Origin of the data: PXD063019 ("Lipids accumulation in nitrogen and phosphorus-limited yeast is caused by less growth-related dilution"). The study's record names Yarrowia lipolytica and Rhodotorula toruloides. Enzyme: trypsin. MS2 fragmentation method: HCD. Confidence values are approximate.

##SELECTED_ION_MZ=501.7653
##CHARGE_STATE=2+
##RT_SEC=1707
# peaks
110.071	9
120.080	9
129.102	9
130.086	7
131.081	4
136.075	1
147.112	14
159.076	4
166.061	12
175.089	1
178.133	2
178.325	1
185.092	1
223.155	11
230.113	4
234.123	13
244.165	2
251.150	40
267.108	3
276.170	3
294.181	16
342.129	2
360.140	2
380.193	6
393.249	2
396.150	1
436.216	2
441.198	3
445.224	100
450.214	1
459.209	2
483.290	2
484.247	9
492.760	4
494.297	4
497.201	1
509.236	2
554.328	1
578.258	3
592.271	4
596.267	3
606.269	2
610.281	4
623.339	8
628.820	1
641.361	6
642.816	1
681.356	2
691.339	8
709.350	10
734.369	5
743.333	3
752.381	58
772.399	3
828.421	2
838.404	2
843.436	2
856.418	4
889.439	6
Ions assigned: imm(H) 110.07, imm(F) 120.08, y1-H2O 129.10, y1-NH3 130.09, y1 147.11, a2 223.16, b2 251.15, internal HE 267.11, y2-H2O 276.17, y2 294.18, internal EET-H2O 342.13, internal EET 360.14, b3 380.19, y3 393.25, internal HEE 396.15, y7-H2O^2 436.22, y7^2 445.22, internal EETV 459.21, prec-H2O^2 492.76, y4 494.30, internal HEET 497.20, b4 509.24, b5-H2O 592.27, b5 610.28, y5 623.34, a6 681.36, b6-H2O 691.34, b6 709.35, y6-H2O 734.37, y6 752.38, a7 828.42, b7-H2O 838.40, b7 856.42, y7 889.44
Call: LHEETVFK, very strong, 99%
Modified residues: none | Intensity explained: 81% | Cleavages seen: 7 of 7 | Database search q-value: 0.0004 | Observed mass: 1001.516 Da | Stretches of unproven order: none